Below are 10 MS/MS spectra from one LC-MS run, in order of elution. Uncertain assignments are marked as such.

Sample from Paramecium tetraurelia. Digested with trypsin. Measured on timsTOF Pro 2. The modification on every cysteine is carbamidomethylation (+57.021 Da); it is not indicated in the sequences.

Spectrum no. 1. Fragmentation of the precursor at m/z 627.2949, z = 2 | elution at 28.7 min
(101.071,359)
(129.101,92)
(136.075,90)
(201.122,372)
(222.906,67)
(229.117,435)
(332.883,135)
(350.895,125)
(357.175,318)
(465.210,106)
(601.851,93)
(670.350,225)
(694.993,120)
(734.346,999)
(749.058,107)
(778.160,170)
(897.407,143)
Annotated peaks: immonium Q 101.071 | y1-H2O 129.101 | immonium Y 136.075 | a2 201.122 | b2 229.117 | b3 357.175 | y4 465.210 | y7-CH4SO 670.350 | y7 734.346 | y8 897.407
Candidates:
1. DLQYPATGM[+15.9949]NK - 0.90
Matched intensity: 79%; Bond coverage: 4 of 10; Order not fixed by the main ion series: D1-L2, P5-T7, G8-K11

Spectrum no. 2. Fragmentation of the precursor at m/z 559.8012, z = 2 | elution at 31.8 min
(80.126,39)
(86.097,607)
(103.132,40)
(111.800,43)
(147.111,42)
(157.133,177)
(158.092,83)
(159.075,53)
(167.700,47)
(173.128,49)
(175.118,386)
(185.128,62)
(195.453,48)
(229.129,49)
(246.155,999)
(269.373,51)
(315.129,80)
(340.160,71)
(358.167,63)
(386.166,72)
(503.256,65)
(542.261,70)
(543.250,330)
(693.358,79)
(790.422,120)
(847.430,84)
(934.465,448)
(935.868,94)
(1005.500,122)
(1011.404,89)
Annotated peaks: immonium L/I 86.097 | a2 157.133 | y1-NH3 158.092 | int AS 159.075 | y1 175.118 | b2 185.128 | y9++ 503.256 | y5 693.358 | y6 790.422 | y7 847.430 | y8 934.465 | y9 1005.500
Candidates:
1. LASGPNLQYR - 0.95
Matched intensity: 50%; Bond coverage: 6 of 9; Order not fixed by the main ion series: N6-Y9

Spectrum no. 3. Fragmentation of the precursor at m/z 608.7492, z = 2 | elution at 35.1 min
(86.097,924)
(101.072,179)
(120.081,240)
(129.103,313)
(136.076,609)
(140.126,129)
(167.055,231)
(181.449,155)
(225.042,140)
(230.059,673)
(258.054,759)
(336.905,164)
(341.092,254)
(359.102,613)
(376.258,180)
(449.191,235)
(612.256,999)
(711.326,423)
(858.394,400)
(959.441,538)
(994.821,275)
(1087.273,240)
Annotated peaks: no ion series assigned
Candidates: no confident match

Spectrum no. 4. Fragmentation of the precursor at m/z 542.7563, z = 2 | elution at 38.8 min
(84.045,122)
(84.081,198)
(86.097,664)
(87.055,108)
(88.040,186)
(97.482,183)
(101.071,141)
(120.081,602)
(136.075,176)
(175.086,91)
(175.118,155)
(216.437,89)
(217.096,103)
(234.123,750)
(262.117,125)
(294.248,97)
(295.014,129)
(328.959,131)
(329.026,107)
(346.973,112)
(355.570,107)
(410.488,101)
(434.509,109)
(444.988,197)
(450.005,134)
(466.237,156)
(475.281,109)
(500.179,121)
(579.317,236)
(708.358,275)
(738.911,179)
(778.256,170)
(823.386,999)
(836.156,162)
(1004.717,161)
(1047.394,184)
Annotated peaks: immonium E-H2O 84.045 | immonium L/I 86.097 | a1 87.055 | immonium D 88.040 | immonium Q 101.071 | immonium F 120.081 | immonium Y 136.075 | y1 175.118 | a2 234.123 | b2 262.117 | y3 466.237 | y4 579.317 | y5 708.358 | y6 823.386
Candidates:
1. NFDEIQYR - 0.90
Matched intensity: 61%; Bond coverage: 5 of 7; Order not fixed by the main ion series: N1-F2, Q6-Y7

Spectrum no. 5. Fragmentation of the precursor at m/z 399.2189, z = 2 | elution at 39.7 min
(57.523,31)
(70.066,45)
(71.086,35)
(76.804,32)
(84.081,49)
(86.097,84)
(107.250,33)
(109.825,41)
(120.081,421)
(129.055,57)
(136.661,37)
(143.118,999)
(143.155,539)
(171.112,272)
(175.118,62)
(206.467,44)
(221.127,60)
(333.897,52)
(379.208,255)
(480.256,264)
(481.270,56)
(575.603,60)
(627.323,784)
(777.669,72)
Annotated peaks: immonium F 120.081 | a2 143.118 | b2 171.112 | y1 175.118 | y3 379.208 | y4 480.256 | y5 627.323
Candidates:
1. AVFTGFR - 0.75
2. none of these - 0.25

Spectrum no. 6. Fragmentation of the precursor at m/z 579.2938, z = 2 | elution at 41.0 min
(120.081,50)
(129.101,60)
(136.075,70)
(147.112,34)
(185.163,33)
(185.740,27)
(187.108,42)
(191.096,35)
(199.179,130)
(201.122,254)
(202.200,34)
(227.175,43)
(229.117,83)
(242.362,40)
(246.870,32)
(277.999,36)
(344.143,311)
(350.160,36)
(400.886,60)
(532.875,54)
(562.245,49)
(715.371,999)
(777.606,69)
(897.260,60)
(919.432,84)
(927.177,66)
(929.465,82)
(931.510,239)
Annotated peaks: a2 201.122 | b2 229.117 | b3 344.143 | y6 715.371 | y8 929.465
Candidates:
1. DIDVPTDQVR - 0.45
2. none of these - 0.55

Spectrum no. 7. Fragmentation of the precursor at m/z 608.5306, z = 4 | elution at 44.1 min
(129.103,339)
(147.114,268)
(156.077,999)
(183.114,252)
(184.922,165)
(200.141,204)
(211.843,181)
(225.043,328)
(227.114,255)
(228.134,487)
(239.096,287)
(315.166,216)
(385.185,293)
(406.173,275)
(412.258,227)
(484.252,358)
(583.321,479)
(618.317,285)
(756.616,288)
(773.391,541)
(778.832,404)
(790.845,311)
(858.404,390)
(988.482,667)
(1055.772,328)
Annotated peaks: no ion series assigned
Candidates: no reliable match

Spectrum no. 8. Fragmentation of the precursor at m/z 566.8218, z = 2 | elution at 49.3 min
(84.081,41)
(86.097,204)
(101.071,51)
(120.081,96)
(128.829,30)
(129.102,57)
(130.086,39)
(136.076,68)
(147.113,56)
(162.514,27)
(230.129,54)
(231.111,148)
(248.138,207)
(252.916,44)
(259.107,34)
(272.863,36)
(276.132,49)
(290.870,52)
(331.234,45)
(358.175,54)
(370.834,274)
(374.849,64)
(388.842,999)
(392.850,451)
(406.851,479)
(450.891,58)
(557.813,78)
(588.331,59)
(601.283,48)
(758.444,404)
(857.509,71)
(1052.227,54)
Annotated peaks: immonium K-NH3 84.081 | immonium L/I 86.097 | a1 101.071 | immonium F 120.081 | y1-H2O 129.102 | y1-NH3 130.086 | y1 147.113 | a2 248.138 | b2-NH3 259.107 | b2 276.132 | y3 331.234 | b3-NH3 358.175 | precursor-H2O++ 557.813 | y5 588.331 | y7 758.444 | y8 857.509
Candidates:
1. QFVGIQEIAK - 0.90
Matched intensity: 35%; Bond coverage: 5 of 9; Order not fixed by the main ion series: Q1-F2, G4-I5, Q6-E7, I8-A9

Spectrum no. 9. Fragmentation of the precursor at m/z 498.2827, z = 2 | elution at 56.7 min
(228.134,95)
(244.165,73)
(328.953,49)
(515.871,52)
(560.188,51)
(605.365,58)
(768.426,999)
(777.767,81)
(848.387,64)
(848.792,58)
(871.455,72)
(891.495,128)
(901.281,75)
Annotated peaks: b2 228.134 | y2 244.165 | y5 605.365 | y6 768.426
Candidates:
1. NIYLTFPK - 0.70
2. none of these - 0.30

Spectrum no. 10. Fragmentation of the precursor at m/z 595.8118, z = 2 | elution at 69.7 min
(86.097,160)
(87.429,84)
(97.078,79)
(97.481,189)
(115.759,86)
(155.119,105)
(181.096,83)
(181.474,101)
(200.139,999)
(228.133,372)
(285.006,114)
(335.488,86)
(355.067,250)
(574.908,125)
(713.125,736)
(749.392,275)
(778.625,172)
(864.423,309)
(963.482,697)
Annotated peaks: no ion series assigned
Candidates: no confident match